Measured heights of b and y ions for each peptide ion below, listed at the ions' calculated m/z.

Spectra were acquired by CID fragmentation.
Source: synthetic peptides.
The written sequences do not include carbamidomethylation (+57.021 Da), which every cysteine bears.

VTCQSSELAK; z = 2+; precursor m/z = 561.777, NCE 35
201.12 66 b2
218.15 36 y2
274.16 1 y5^2
331.23 45 y3
361.15 24 b3
460.28 38 y4
461.72 999 y8^2
489.21 53 b4
512.24 425 y9^2
547.31 97 y5
576.24 14 b5
634.34 270 y6
663.28 7 b6
762.40 255 y7
792.32 17 b7
905.40 52 b8
922.43 429 y8
976.44 66 b9
1023.48 37 y9

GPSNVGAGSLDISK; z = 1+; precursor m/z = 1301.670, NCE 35
455.22 81 b5
462.26 65 y4
512.25 15 b6
575.34 57 y5
583.28 29 b7
640.30 56 b8
662.37 118 y6
719.39 595 y7
727.34 37 b9
790.43 287 y8
840.42 75 b10
847.45 999 y9
946.52 339 y10
955.45 799 b11
1060.56 505 y11
1068.53 523 b12
1147.60 611 y12
1155.56 175 b13
1244.65 35 y13

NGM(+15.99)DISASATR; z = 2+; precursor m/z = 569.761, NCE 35
172.07 6 b2
175.12 39 y1
253.14 7 y5^2
276.17 77 y2
319.11 75 b3
347.20 96 y3
353.20 7 y7^2
434.13 326 b4
434.24 326 y4
484.23 160 y9^2
505.27 261 y5
512.74 266 y10^2
547.22 311 b5
592.30 999 y6
634.25 44 b6
705.29 194 b7
705.39 194 y7
792.32 43 b8
820.42 311 y8
863.36 29 b9
964.40 35 b10
967.45 30 y9
1024.47 16 y10

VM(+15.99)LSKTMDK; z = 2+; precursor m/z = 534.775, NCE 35
247.11 253 b2
262.14 62 y2
288.16 9 b5^2
355.18 7 y6^2
360.20 77 b3
393.18 49 y3
404.21 10 b7^2
411.72 85 y7^2
447.23 45 b4
461.72 42 b8^2
485.24 489 y8^2
494.23 238 y4
575.32 23 b5
622.32 108 y5
676.37 91 b6
709.35 413 y6
807.41 72 b7
822.44 999 y7
922.44 251 b8
969.47 23 y8

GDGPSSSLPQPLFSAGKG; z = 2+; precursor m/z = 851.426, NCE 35
261.16 14 y3
327.13 3 b4
332.19 20 y4
414.16 10 b5
419.22 135 y5
452.75 1 y9^2
501.19 18 b6
501.27 18 y10^2
566.29 92 y6
588.23 18 b7
601.33 5 y12^2
644.85 2 y13^2
679.38 11 y7
688.36 1 y14^2
701.31 248 b8
736.89 130 y15^2
765.40 189 y16^2
776.43 396 y8
798.36 19 b9
813.91 8 b17^2
822.92 18 y17^2
904.49 19 y9
926.42 218 b10
1001.54 999 y10
1023.47 4 b11
1114.63 153 y11
1136.56 58 b12
1201.66 142 y12
1283.63 134 b13
1288.69 54 y13
1370.66 27 b14
1375.72 7 y14
1441.70 47 b15
1472.77 1 y15
1498.72 12 b16

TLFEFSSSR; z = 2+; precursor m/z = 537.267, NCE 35
175.12 5 y1
215.14 237 b2
218.61 1 y4^2
262.15 20 y2
349.18 70 y3
356.67 1 y6^2
362.21 86 b3
430.20 238 y7^2
436.22 152 y4
486.74 10 y8^2
491.25 116 b4
583.28 235 y5
638.32 55 b5
712.33 232 y6
725.35 31 b6
812.38 9 b7
859.39 999 y7
899.41 3 b8
972.48 3 y8

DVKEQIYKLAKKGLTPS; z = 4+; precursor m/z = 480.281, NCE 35
172.10 1 b3^2
203.10 87 y2
215.10 27 b2
244.15 2 y7^3
300.65 7 b5^2
301.68 1 y6^2
304.15 11 y3
305.53 3 y9^3
343.20 17 b3
348.23 9 y10^3
357.20 10 b6^2
365.73 2 y7^2
373.21 1 b9^3
396.89 12 b10^3
401.25 3 y8^2
402.58 5 y11^3
417.23 5 y4
440.27 36 y12^3
457.79 17 y9^2
474.26 3 y5
482.29 1 b12^3
482.96 2 y13^3
501.30 37 b13^3
521.83 13 y10^2
525.98 14 y14^3
538.99 58 b14^3
559.32 11 b9^2
568.67 282 y15^3
572.67 999 b15^3
594.83 52 b10^2
600.30 51 b5
601.70 36 y16^3
602.35 16 y6
603.37 67 y11^2
658.88 33 b11^2
659.91 22 y12^2
713.38 18 b6
730.45 2 y7
751.44 57 b13^2
788.46 10 y14^2
801.48 2 y8
807.98 2 b14^2
852.51 1 y15^2
858.51 3 b15^2
876.45 7 b7
914.57 2 y9
1004.54 2 b8
1117.63 1 b9
1188.66 1 b10

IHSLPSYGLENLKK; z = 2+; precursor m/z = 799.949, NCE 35
251.15 184 b2
275.21 46 y2
338.18 131 b3
388.29 39 y3
401.25 44 y7^2
428.22 22 b8^2
451.27 87 b4
502.33 87 y4
526.29 53 y9^2
548.32 29 b5
549.28 28 b10^2
574.82 83 y10^2
631.36 100 y11^2
631.38 100 y5
635.35 71 b6
662.85 78 b12^2
674.88 164 y12^2
743.41 395 y13^2
744.46 184 y6
855.44 32 b8
964.55 55 y8
968.52 44 b9
1051.58 40 y9
1097.56 106 b10
1148.63 999 y10
1211.61 53 b11
1261.72 132 y11
1324.69 96 b12
1348.75 479 y12
1452.78 54 b13

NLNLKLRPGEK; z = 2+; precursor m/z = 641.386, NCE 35
228.13 348 b2
276.16 11 y2
292.18 1 b5^2
333.18 34 y3
342.18 323 b3
350.21 5 y6^2
414.26 50 y7^2
426.77 18 b7^2
430.23 695 y4
455.26 317 b4
470.80 47 y8^2
475.30 19 b8^2
503.81 20 b9^2
527.82 806 y9^2
568.33 694 b10^2
583.36 96 b5
584.36 204 y10^2
586.33 587 y5
696.44 244 b6
699.41 999 y6
827.51 788 y7
852.54 843 b7
940.59 350 y8
949.59 7 b8
1006.62 28 b9
1054.64 343 y9
1135.66 76 b10

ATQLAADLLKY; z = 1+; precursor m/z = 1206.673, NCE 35
414.23 99 b4
423.26 36 y3
485.27 151 b5
536.34 188 y4
556.31 131 b6
651.37 217 y5
671.34 348 b7
722.41 207 y6
784.42 965 b8
793.45 151 y7
897.50 999 b9
906.53 107 y8
1025.60 150 b10
1034.59 37 y9
1135.64 12 y10